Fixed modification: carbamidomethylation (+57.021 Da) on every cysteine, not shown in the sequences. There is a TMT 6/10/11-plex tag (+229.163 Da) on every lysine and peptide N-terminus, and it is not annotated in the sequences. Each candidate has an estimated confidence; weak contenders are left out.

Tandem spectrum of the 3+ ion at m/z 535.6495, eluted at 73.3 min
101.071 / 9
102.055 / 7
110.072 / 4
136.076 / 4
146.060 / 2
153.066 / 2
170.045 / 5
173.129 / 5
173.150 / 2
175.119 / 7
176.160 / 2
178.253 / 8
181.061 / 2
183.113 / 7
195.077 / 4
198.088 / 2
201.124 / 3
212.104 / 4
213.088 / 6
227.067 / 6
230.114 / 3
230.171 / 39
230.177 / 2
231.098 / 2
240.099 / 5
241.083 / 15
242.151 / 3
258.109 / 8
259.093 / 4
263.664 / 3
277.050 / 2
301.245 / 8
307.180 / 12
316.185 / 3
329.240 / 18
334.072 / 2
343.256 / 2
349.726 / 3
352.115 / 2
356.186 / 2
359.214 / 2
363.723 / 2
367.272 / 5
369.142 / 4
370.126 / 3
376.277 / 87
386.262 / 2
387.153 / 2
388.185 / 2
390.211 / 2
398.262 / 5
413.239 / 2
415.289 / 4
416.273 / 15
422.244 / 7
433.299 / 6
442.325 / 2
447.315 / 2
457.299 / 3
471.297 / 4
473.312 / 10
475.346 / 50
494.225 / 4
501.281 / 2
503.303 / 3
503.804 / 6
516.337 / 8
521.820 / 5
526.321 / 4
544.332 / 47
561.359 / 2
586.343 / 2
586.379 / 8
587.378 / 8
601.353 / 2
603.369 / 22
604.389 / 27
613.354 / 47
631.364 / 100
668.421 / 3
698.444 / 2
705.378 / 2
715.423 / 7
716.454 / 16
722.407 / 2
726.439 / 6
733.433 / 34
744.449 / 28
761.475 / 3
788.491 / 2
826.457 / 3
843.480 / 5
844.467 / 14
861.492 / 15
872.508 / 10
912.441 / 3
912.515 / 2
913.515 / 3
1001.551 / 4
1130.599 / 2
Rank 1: VSQSIQEEVK
ID confidence: high, 99%
Other possibilities: -
Mods: only the fixed ones; Calculated monoisotopic mass: 1603.9187 Da; Precursor error: +5.0 ppm; Intensity explained: 78%; Bond coverage: 9 of 9; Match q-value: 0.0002; Protein match: Uncharacterized protein (Dhaf_3409, B8FPJ5); Species: Desulfitobacterium hafniense
Fragment matches: imm Q (101.071); imm E (102.055); SI-28 internal (173.129); SI-18 internal (183.113); SI internal (201.124); QE-28 internal (230.114); whole tag (230.171); EE-28 internal (231.098); QE-18 internal (240.099); EE-18 internal (241.083); IQ internal (242.151); QE internal (258.109); EE internal (259.093); a1 (301.245); b1 (329.240); QEE-18 internal (369.142); y1 (376.277); QEE internal (387.153); b2-18 (398.262); b2 (416.273); y5-18^2 (422.244); y2 (475.346); a3 (516.337); b3-18 (526.321); b3 (544.332); y3-18 (586.379); a4 (603.369); y3 (604.389); b4-18 (613.354); b4 (631.364); y4-18 (715.423); a5 (716.454); b5-18 (726.439); y4 (733.433); b5 (744.449); y5-18 (843.480); y5-17 (844.467); y5 (861.492); b6 (872.508); b7 (1001.551); b8 (1130.599)

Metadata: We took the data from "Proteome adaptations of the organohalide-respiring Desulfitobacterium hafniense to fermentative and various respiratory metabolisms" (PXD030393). Species: Desulfitobacterium hafniense DCB-2. Sample details: strain: DCB-2; material: cells; extract: OFF-Gel peptide fraction; fraction: 02. Proteins were subjected to digestion with trypsin. Instrument and fragmentation method: Orbitrap Fusion Lumos, HCD.